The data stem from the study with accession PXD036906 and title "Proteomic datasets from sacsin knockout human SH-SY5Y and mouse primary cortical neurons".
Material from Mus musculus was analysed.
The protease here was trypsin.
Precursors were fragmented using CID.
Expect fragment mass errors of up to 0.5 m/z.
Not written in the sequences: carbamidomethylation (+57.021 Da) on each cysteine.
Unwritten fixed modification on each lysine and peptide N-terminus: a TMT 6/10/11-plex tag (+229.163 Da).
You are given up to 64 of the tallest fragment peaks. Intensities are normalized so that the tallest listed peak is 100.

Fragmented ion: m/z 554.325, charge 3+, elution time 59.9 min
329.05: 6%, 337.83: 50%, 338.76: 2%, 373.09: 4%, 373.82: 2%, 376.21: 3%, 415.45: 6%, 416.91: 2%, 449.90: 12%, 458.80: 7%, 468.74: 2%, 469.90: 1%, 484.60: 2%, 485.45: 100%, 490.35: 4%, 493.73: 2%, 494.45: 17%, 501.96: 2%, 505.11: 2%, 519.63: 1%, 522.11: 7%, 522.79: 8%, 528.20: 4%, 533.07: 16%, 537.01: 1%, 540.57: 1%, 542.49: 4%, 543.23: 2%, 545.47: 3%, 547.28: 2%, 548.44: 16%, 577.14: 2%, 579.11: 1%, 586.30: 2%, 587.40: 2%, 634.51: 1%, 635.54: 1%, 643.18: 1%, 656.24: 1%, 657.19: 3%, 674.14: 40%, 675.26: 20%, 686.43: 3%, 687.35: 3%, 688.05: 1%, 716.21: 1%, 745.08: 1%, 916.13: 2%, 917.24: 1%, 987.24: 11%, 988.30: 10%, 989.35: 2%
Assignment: VTASQLSAPSNK
Certainty: 0.99
Other possibilities: none in contention
Molecular formula: C66[13C]8H127N17[15N]2O23
Calculated mass: 1659.9561 Da
Matched intensity: 75%
Cleavages seen: 6 of 11
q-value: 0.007
From protein: Serine/threonine-protein kinase MRCK alpha (Cdc42bpa, Q3UU96)
Position in protein: 1152-1163
Observed mass: 1659.953 Da
Order taken from the database: T2-L6, P9-S10
Annotation: 485.45 -> b(8)-H2O²⁺ | 337.83 -> y(4)²⁺ | 674.14 -> y(4) | 675.26 -> y(4) 13C | 494.45 -> b(8)²⁺ | 548.44 -> p-H2O³⁺ | 449.90 -> b(7)-H2O²⁺ | 987.24 -> b(8) | 458.80 -> b(7)²⁺ | 329.05 -> b(1) | 373.09 -> y(5)²⁺ | 528.20 -> y(8)-H2O²⁺ | 490.35 -> y(2) | 376.21 -> y(1) | 657.19 -> y(4)-NH3 | 416.91 -> y(6)²⁺